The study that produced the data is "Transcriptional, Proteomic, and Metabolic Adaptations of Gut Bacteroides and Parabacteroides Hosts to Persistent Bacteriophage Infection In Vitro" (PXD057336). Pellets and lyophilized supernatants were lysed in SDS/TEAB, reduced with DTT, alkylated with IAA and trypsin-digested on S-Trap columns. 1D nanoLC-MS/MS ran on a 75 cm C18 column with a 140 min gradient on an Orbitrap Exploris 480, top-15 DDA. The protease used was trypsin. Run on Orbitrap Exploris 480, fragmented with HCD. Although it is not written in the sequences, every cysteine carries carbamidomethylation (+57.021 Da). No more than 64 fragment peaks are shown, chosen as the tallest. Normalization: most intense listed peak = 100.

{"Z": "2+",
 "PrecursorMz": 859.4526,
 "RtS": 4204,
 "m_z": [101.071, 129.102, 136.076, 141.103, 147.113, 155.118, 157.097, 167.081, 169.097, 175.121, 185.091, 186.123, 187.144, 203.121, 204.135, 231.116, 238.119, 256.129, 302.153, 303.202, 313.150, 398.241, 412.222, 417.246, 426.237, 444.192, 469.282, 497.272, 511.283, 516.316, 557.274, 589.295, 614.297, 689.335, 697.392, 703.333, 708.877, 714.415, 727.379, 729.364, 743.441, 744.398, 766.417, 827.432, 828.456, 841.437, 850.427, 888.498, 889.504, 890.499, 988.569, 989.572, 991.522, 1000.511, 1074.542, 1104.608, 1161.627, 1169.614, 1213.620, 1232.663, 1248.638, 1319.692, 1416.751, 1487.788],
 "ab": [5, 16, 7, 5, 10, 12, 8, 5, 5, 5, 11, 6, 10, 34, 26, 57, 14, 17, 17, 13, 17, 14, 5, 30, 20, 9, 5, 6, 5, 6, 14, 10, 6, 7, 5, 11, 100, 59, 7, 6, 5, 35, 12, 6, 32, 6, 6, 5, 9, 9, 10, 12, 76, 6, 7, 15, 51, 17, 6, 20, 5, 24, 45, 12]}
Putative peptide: VMAPSAGIYNPTVNVGK (confidence 0.99)
Elemental formula: C76H124N20O23S
Calculated mass: 1716.8869 Da
Share of listed intensity explained: 79%
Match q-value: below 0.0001
Precursor neutral mass: 1716.891 Da
Order not fixed by the main ion series: V1-M2, P11-T12
Assignments: 708.877: y14++; 991.522: y9+; 714.415: y7+; 231.116: b2+; 1161.627: y11+; 1416.751: y14+; 744.398: y15++; 203.121: a2+; 828.456: y8+; 417.246: y4+; 204.135: y2+; 1319.692: y13+; 1232.663: y12+; 426.237: internal PSAGI; 313.150: internal NPT; 302.153: b3+; 256.129: internal APS; 129.102: y1-H2O+; 1104.608: y10+; 238.119: internal APS-H2O; 557.274: b6+; 303.202: y3+; 1487.788: y15+; 185.091: internal PS; 147.113: y1+; 589.295: internal PSAGIY; 157.097: internal VG; 727.379: b8+; 136.076: immonium Y; 516.316: y5+; 614.297: b7+; 186.123: y2-H2O+; 169.097: internal AP; 141.103: internal AP-CO; 697.392: y7-NH3+; 167.081: internal PS-H2O; 412.222: internal NPTV